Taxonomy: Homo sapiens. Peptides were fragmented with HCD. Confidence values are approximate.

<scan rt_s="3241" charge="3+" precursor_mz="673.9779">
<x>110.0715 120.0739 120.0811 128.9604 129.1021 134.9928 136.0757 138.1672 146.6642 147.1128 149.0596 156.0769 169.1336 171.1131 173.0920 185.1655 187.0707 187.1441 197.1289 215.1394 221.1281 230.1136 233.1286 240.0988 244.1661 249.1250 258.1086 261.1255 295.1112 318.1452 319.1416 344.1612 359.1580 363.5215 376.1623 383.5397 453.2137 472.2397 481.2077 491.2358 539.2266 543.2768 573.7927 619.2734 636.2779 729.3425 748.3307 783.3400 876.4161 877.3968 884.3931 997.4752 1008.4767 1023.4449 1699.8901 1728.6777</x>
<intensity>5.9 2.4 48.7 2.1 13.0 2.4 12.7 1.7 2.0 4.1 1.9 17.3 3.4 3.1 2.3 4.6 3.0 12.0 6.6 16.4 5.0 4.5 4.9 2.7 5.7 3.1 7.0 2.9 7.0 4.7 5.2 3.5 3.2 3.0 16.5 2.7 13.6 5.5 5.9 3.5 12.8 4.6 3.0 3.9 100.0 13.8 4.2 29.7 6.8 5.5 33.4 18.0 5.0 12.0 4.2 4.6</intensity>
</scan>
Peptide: ITQEAGEFM[+15.9949]ITFPYGYH (prob. 0.99)
Elemental formula: C94H130N20O28S | Calculated monoisotopic mass: 2018.9084 Da | Mass error: +1.7 ppm | Matched intensity: 79% | Observed mass: 2018.912 Da | Order not shown by the fragments: I1-T2, Q3-E4, G6-E7
Peaks accounted for: 156.0769 = y1; 319.1416 = y2; 376.1623 = y3; 539.2266 = y4; 636.2779 = y5; 783.3400 = y6; 884.3931 = y7; 997.4752 = y8; 215.1394 = b2; 472.2397 = b4; 543.2768 = b5; 729.3425 = b7; 876.4161 = b8; 1023.4449 = b9; 197.1289 = b2-18; 187.1441 = a2; 187.0707 = internal-GE; 221.1281 = internal-TF-28; 230.1136 = internal-TQ; 240.0988 = internal-QE-18; 249.1250 = internal-TF; 258.1086 = internal-QE; 261.1255 = internal-M[+15.9949]I; 295.1112 = internal-FM[+15.9949]; 318.1452 = internal-PYG; 359.1580 = internal-TQE; 481.2077 = internal-PYGY; 110.0715 = H immonium; 120.0811 = F immonium; 136.0757 = Y immonium